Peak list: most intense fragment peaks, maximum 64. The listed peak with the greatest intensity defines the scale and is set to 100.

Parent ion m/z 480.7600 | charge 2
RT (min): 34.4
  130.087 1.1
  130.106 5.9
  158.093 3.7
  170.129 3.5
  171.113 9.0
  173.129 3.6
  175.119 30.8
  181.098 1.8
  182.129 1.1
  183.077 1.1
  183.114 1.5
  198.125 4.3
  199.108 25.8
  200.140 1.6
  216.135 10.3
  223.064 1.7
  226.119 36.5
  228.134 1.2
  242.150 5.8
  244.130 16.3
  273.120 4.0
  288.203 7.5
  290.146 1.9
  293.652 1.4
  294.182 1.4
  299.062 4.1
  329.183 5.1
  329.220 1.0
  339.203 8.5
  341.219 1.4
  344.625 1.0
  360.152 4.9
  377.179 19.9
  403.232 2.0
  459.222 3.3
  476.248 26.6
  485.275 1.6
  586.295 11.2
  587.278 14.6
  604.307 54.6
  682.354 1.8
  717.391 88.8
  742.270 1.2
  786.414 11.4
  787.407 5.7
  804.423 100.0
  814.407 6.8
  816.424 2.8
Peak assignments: 175.119 y1 +R; 290.146 y2 +D; 377.179 y3 +S; 476.248 y4 +V; 604.307 y5 +Q; 717.391 y6 +I; 804.423 y7 +S; 244.130 b2 +[Carbamidomethyl]-VS; 485.275 b4 +IQ; 158.093 y1-NH3; 273.120 y2-NH3; 360.152 y3-NH3; 459.222 y4-NH3; 586.295 y5-H2O; 587.278 y5-NH3; 293.652 y5-H2O^2+; 226.119 b2-H2O; 339.203 b3-H2O; 216.135 a2; 329.220 a3; 200.140 internal-QV-CO; 228.134 internal-QV; 242.150 internal-IQ; 329.183 internal-SIQ; 341.219 internal-IQV
Hits:
1. [Carbamidomethyl]-VSIQVSDR	0.90
Calculated monoisotopic mass: 959.5036 Da
Precursor mass error: +1.9 ppm
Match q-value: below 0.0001
Stretches of unproven order: none

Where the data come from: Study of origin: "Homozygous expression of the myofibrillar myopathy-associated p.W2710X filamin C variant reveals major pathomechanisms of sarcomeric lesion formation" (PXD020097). This one is from Mus musculus. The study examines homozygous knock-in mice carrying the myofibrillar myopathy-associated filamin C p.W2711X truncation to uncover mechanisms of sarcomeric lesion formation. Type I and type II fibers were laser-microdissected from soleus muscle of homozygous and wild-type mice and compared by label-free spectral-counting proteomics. Sample details: material: soleus muscle fiber sarcoplasm, laser-microdissected; extract: tryptic digest. The peptides result from digestion with trypsin. Spectra from Q Exactive.